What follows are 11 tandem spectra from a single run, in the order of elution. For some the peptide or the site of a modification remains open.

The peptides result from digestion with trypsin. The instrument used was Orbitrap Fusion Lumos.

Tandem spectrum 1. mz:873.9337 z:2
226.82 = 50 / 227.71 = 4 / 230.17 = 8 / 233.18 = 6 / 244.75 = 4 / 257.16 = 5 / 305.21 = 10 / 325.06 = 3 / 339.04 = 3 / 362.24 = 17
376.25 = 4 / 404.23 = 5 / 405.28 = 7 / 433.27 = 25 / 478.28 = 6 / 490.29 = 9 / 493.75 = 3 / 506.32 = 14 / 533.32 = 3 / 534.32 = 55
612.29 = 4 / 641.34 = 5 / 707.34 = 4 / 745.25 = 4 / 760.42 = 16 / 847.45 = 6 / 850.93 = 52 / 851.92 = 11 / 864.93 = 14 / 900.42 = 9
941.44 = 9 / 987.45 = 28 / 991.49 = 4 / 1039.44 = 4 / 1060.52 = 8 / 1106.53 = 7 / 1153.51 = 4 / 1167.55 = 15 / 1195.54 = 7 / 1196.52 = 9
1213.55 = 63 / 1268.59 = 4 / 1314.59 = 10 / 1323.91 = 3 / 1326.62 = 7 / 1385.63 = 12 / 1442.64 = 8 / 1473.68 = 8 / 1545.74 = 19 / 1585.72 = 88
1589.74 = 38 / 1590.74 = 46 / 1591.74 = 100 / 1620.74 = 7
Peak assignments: 478.28 y4, 641.34 y5 +Y, 900.42 y8 +SGS[Formyl], 987.45 y9 +S, 1213.55 y11 +PE, 1314.59 y12 +T, 1385.63 y13 +A, 362.24 b1 +[TMTpro]-G, 433.27 b2 +A, 534.32 b3 +T, 760.42 b5 +PE, 847.45 b6 +S, 991.49 b8 +SG, 1106.53 b9 +S[Formyl], 1326.62 b11 +YG, 1473.68 b12 +F, 257.16 y2-NH3, 404.23 y3-NH3, 1195.54 y11-H2O, 1196.52 y11-NH3, 405.28 a2, 506.32 a3, 864.93 precursor-H2O 2+, 305.21 cleaved tag
Putative peptide: [TMTpro]-GATPESSGS[Formyl]YGFVR (confidence 80%); or [TMTpro]-GATPESS[Formyl]GSYGFVR (confidence 10%)

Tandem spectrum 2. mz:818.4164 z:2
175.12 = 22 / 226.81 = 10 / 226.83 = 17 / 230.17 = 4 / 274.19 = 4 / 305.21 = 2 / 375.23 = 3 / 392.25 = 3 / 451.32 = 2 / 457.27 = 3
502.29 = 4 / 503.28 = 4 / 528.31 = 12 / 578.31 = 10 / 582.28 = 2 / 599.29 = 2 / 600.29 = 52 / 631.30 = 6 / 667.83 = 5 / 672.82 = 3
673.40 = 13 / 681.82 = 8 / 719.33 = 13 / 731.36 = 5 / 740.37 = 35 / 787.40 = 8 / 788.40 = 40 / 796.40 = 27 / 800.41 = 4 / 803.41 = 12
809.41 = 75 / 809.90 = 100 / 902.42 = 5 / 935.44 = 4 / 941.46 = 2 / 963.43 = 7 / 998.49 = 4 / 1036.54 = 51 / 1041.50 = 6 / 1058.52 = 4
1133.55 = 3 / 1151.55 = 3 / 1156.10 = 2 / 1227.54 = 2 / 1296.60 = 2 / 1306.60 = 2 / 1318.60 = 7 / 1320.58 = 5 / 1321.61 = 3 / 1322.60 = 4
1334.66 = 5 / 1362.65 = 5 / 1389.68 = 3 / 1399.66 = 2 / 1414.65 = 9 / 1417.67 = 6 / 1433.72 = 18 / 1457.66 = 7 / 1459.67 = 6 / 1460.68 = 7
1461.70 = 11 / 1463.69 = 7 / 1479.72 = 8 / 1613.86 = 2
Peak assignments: 175.12 y1 +R, 274.19 y2 +V, 375.23 y3 +T, 673.40 y6 +AVQ, 1036.54 y9 +FSE, 392.25 b1 +[TMTpro]-S, 600.29 b3 +AD[Cation:Na], 963.43 b6 +FSE, 1133.55 b8 +AV, 1362.65 b10 +QT, 582.28 b3-H2O, 935.44 a6, 1334.66 a10, 809.41 precursor-H2O 2+, 809.90 precursor-NH3 2+, 305.21 cleaved tag
Putative peptide: [TMTpro]-SADFSEAVQTVR, carrying a sodium ion in place of a proton (+21.982 Da) at an undetermined site (confidence 90%)

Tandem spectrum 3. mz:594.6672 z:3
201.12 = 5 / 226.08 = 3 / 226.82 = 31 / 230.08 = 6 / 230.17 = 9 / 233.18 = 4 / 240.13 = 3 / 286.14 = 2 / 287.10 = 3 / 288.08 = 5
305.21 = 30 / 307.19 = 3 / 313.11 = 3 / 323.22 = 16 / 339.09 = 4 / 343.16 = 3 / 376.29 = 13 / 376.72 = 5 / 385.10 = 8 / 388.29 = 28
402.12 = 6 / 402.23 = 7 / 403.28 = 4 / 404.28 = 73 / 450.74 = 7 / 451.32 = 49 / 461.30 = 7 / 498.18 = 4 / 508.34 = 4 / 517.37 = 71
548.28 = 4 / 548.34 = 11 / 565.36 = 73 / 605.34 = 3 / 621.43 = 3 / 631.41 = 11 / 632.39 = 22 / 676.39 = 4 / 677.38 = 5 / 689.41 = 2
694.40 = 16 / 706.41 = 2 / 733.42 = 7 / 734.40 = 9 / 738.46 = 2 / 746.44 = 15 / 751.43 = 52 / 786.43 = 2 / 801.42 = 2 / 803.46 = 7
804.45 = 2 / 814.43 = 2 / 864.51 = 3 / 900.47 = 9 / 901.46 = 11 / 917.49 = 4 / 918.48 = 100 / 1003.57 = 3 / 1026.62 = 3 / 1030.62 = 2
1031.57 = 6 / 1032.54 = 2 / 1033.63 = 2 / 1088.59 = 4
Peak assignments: 451.32 y1 +K[TMTpro], 565.36 y2 +N, 694.40 y3 +E, 751.43 y4 +G, 864.51 y5 +L, 404.28 b1 +[TMTpro]-V, 517.37 b2 +L, 631.41 b3 +N, 746.44 b4 +N[Deamidated], 803.46 b5 +G, 918.48 b6 +D, 1031.57 b7 +L, 1088.59 b8 +G, 548.34 y2-NH3, 676.39 y3-H2O, 677.38 y3-NH3, 733.42 y4-H2O, 734.40 y4-NH3, 786.43 b5-NH3, 900.47 b6-H2O, 901.46 b6-NH3, 376.29 a1, 1003.57 a7, 230.08 int NN[Deamidated], 286.14 int GDL, 287.10 int NN[Deamidated]G, 288.08 int N[Deamidated]GD, 343.16 int LNN[Deamidated], 402.12 int NN[Deamidated]GD, 305.21 cleaved tag
Putative peptide: [TMTpro]-VLNN[Deamidated]GDLGENK[TMTpro] (confidence 50%); or [TMTpro]-VLN[Deamidated]NGDLGENK[TMTpro] (confidence 45%)

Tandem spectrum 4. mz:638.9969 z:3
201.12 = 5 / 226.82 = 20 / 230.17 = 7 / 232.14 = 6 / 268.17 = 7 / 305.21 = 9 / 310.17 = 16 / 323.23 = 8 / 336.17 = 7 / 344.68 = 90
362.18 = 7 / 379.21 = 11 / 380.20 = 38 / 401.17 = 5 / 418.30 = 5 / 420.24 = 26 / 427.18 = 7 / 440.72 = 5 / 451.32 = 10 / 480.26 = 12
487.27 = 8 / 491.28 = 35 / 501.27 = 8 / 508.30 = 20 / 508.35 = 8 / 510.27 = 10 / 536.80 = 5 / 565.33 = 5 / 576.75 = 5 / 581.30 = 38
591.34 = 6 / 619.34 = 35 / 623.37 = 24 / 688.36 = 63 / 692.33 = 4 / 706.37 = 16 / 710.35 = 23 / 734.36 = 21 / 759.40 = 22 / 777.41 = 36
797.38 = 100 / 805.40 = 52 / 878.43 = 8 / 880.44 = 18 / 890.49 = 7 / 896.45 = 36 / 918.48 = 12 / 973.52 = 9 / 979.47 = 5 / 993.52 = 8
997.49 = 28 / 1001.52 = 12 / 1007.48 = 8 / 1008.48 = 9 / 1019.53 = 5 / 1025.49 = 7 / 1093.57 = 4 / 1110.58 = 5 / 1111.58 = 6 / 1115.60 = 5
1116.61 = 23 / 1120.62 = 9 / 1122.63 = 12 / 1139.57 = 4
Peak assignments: 232.14 y2 +GR, 379.21 y3 +F, 480.26 y4 +T, 581.30 y5 +T, 710.35 y6 +E, 797.38 y7 +S, 896.45 y8 +V, 1025.49 y9 +T[Formyl], 420.24 b1 +[TMTpro]-D, 491.28 b2 +A, 619.34 b3 +Q, 706.37 b4 +S, 777.41 b5 +A, 890.49 b6 +L, 1019.53 b7 +T[Formyl], 362.18 y3-NH3, 692.33 y6-H2O, 878.43 y8-H2O, 1007.48 y9-H2O, 688.36 b4-H2O, 759.40 b5-H2O, 1001.52 b7-H2O, 591.34 a3, 305.21 cleaved tag, 1008.48 y9-H2O M+1
Putative peptide: [TMTpro]-DAQSALT[Formyl]VSETTFGR (confidence 85%); or other (confidence 15%)

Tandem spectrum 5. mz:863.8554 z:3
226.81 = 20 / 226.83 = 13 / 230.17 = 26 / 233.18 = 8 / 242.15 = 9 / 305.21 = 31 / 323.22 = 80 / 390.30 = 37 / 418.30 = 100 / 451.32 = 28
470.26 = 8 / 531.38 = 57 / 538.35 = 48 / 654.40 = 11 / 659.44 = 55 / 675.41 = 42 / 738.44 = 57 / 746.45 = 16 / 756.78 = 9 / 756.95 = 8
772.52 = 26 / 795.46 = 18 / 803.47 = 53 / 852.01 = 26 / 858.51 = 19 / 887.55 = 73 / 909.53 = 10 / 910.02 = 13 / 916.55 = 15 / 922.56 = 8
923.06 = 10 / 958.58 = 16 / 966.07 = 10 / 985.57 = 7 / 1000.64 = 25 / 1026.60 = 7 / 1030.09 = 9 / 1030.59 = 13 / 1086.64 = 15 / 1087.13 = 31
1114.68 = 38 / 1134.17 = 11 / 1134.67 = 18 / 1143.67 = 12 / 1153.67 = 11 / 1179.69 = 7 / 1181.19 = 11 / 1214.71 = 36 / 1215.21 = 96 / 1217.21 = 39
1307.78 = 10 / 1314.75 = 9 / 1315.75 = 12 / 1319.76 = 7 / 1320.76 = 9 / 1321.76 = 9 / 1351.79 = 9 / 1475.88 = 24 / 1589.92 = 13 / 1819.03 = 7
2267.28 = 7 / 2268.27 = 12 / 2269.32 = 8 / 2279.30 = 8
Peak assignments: 451.32 y1 +K[TMTpro], 909.53 y10 2+, 966.07 y11 2+ +L, 1030.09 y12 2+ +Q, 1086.64 y13 2+ +I, 418.30 b1 +[TMTpro]-L, 531.38 b2 +I, 659.44 b3 +Q, 772.52 b4 +L, 390.30 a1, 305.21 cleaved tag, 910.02 y10 2+ M+1, 1030.59 y12 2+ M+1, 1087.13 y13 2+ M+1
Putative peptide: [TMTpro]-LIQLMT[Formyl]DIALDFK[TMTpro]K[TMTpro] (confidence 35%); or other (confidence 65%)

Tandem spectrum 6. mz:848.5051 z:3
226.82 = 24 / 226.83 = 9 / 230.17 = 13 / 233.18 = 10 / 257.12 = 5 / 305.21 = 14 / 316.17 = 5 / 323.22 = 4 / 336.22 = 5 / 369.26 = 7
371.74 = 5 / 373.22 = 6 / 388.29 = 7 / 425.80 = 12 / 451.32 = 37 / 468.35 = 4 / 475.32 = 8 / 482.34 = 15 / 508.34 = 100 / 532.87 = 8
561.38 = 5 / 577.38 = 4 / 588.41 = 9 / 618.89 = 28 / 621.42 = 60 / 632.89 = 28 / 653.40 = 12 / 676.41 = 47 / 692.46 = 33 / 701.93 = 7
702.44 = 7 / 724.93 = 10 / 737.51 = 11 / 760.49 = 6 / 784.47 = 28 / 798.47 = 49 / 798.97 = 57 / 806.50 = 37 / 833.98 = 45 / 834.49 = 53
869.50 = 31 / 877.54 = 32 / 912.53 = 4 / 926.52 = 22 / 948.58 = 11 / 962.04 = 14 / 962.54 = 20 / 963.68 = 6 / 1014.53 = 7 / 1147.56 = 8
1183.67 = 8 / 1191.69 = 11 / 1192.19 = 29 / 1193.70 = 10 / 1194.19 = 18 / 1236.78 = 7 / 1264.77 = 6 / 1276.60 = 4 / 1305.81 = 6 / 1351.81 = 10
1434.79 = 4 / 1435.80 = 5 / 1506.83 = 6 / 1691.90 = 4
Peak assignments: 451.32 y1 +K[TMTpro], 508.34 y2 +G, 621.42 y3 +L, 692.46 y4 +A, 806.50 y5 +N, 877.54 y6 +A, 948.58 y7 +A, 737.51 b1 +[TMTpro]-K[TMTpro], 369.26 b1 2+, 425.80 b2 2+ +L, 963.68 b3 +L, 482.34 b3 2+, 532.87 b4 2+ +T, 561.38 b5 2+ +G, 1236.78 b6 +D, 618.89 b6 2+, 1351.81 b7 +S[Formyl], 676.41 b7 2+, 724.93 b8 2+ +P, 798.47 b9 2+ +F, 833.98 b10 2+ +A, 869.50 b11 2+ +A, 926.52 b12 2+ +N, 962.04 b13 2+ +A, 257.12 int AAN, 316.17 int PFA, 305.21 cleaved tag, 798.97 b9 2+ M+1, 834.49 b10 2+ M+1, 962.54 b13 2+ M+1
Putative peptide: [TMTpro]-K[TMTpro]LLTGDS[Formyl]PFAANALGK[TMTpro] (confidence 85%); or other (confidence 15%)

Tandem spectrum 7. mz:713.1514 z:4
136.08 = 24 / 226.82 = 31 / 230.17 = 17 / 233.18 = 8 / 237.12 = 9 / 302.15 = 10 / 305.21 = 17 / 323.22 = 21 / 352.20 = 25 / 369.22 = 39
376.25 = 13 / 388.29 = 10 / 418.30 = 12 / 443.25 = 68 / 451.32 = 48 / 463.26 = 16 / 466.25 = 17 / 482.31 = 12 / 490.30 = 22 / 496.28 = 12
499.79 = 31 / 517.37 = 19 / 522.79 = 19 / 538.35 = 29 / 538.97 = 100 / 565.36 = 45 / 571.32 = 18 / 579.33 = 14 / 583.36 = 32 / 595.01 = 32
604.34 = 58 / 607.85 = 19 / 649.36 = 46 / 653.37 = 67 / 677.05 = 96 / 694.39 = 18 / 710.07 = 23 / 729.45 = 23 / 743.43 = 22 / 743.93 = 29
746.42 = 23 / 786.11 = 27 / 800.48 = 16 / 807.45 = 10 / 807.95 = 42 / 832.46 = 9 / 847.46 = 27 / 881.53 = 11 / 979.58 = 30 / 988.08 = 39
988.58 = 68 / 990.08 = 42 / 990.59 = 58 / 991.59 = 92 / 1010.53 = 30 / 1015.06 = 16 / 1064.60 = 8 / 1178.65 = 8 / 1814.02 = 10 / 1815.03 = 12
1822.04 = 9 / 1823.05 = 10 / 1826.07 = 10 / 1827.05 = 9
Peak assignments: 451.32 y1 +K[TMTpro], 565.36 y2 +N, 979.58 y6, 490.30 y6 2+, 352.20 b3 2+ +[TMTpro]-NHF, 466.25 b5 2+ +VT[Formyl], 522.79 b6 2+ +I, 579.33 b7 2+ +L, 607.85 b8 2+ +G, 807.45 b12 2+, 649.36 b9-H2O 2+, 305.21 cleaved tag
Putative peptide: [TMTpro]-NHFVT[Formyl]ILGTIQGEQPGFINK[TMTpro] (confidence 40%); or other (confidence 60%)

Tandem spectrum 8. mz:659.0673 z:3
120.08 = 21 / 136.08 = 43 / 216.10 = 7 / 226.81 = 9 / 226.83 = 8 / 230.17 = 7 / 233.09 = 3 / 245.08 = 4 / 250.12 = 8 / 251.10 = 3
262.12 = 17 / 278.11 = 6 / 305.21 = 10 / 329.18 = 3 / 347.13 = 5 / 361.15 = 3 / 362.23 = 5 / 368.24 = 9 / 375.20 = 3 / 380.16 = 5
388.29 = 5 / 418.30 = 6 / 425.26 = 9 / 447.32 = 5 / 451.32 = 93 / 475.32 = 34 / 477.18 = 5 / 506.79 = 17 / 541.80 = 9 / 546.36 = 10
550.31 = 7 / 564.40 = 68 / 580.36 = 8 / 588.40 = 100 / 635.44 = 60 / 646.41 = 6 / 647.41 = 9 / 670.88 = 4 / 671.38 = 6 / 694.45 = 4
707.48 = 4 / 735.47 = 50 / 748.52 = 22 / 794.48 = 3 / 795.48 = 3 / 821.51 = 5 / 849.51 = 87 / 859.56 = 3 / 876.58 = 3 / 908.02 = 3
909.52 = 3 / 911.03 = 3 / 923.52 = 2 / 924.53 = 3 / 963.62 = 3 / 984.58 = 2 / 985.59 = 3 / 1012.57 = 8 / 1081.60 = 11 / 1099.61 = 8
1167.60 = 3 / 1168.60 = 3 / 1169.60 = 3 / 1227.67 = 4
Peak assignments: 451.32 y1 +K[TMTpro], 564.40 y2 +L, 635.44 y3 +A, 748.52 y4 +L, 876.58 y5 +Q, 963.62 y6 +S, 362.23 b1 +[TMTpro]-G, 475.32 b2 +L, 588.40 b3 +L, 735.47 b4 +F, 849.51 b5 +N, 1012.57 b6 +Y, 1099.61 b7 +S, 1227.67 b8 +Q, 859.56 y5-NH3, 1081.60 b7-H2O, 447.32 a2, 707.48 a4, 821.51 a5, 984.58 a6, 216.10 int SQ, 233.09 int YS-H2O, 250.12 int NY-CO, 251.10 int YS, 262.12 int FN, 278.11 int NY, 329.18 int SQL, 375.20 int LFN, 120.08 imm F, 136.08 imm Y, 305.21 cleaved tag
Putative peptide: [TMTpro]-GLLFNYSQLALK[TMTpro] (confidence 99%)

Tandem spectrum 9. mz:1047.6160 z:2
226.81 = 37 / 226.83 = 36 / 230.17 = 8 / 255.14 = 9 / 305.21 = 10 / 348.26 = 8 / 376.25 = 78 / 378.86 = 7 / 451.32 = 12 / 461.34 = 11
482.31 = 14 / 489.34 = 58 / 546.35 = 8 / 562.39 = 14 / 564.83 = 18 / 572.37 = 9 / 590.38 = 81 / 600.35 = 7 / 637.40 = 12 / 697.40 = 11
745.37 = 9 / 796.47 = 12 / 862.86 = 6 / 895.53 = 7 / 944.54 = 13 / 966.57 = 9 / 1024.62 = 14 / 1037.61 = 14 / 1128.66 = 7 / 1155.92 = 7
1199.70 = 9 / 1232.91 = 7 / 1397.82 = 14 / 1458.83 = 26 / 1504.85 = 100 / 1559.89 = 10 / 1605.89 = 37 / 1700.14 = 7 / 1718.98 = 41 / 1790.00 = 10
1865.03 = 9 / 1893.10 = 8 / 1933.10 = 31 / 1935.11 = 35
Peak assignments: 482.31 y4, 697.40 y7 +GAS, 796.47 y8 +V, 895.53 y9 +V, 966.57 y10 +A, 1037.61 y11 +A, 1504.85 y16, 1605.89 y17 +T, 1718.98 y18 +L, 376.25 b1 +[TMTpro]-A, 489.34 b2 +L, 590.38 b3 +T, 944.54 b7, 1128.66 b9 +LA, 1199.70 b10 +A, 1397.82 b12 +VV, 255.14 y2-NH3, 572.37 b3-H2O, 348.26 a1, 461.34 a2, 562.39 a3, 305.21 cleaved tag
Putative peptide: [TMTpro]-ALTPS[Formyl]AALAAVVGASPLPR (confidence 85%); or other (confidence 15%)

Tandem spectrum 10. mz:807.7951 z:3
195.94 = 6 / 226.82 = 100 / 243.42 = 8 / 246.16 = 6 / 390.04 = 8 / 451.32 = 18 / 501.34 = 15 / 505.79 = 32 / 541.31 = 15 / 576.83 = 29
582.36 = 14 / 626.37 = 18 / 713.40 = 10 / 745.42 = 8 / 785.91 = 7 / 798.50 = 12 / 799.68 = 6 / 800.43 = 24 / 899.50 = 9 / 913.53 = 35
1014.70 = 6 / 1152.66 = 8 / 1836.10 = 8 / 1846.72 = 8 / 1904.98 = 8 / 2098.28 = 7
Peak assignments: 451.32 y1 +K[TMTpro], 582.36 y2 +M, 713.40 y3 +M, 800.43 y4 +S, 899.50 y5 +V, 501.34 b2 +[TMTpro]-PV, 798.50 b5 +PTV, 913.53 b6 +D, 1152.66 b9 +PAA, 541.31 y7-H2O 2+
Putative peptide: [TMTpro]-PVPTVDPAAVASLVSMMK[TMTpro] (confidence 99%)

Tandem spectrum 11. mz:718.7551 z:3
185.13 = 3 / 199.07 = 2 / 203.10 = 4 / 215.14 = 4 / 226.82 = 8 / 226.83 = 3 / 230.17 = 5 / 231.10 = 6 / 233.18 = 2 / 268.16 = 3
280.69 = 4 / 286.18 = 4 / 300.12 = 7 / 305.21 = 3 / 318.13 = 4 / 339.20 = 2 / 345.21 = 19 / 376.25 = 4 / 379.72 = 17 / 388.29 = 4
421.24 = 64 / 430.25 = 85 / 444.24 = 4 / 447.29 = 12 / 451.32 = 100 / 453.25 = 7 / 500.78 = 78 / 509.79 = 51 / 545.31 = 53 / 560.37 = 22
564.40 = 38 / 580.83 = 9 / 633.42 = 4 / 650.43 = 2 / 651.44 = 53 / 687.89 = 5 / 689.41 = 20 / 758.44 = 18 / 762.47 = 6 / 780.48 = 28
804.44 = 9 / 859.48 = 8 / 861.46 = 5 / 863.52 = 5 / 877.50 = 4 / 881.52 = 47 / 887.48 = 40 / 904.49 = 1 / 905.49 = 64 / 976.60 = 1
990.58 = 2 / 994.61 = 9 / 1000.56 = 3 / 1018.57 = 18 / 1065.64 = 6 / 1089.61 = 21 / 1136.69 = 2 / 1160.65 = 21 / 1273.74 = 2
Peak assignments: 451.32 y1 +K[TMTpro], 564.40 y2 +L, 651.44 y3 +S, 780.48 y4 +E, 881.52 y5 +T, 994.61 y6 +I, 1065.64 y7 +A, 1136.69 y8 +A, 376.25 b1 +[TMTpro]-A, 447.29 b2 +A, 560.37 b3 +L, 689.41 b4 +E, 804.44 b5 +S[Formyl], 905.49 b6 +T, 1018.57 b7 +L, 1089.61 b8 +A, 1160.65 b9 +A, 1273.74 b10 +I, 633.42 y3-H2O, 762.47 y4-H2O, 863.52 y5-H2O, 976.60 y6-H2O, 887.48 b6-H2O, 1000.56 b7-H2O, 877.50 a6, 185.13 int AL, 203.10 int TE-CO, 215.14 int TL, 231.10 int TE, 268.16 int TLA-H2O, 286.18 int TLA, 300.12 int TES-H2O, 318.13 int TES, 305.21 cleaved tag
Putative peptide: [TMTpro]-AALES[Formyl]TLAAITESLK[TMTpro] (confidence 60%); or [TMTpro]-AALEST[Formyl]LAAITESLK[TMTpro] (confidence 25%)